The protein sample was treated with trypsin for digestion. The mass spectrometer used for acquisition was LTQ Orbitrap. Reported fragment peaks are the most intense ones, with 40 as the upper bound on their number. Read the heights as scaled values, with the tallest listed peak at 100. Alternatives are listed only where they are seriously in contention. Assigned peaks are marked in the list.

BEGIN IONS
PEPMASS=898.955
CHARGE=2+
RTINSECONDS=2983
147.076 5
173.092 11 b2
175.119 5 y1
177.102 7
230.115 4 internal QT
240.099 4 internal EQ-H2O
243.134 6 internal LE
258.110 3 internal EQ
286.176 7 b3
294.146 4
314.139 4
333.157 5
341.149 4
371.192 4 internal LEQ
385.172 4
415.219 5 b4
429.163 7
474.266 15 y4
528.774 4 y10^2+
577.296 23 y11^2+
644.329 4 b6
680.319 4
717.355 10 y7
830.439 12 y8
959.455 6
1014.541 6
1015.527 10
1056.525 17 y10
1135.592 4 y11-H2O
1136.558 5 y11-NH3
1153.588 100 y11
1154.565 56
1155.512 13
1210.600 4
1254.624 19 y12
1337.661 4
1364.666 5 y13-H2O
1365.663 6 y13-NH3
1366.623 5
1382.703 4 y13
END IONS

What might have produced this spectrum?
TALEQTPPELGADVAER, probability 0.99

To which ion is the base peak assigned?
m/z 1153.588 = y11; the last 11 residues (PPELGADVAER), charge 1+.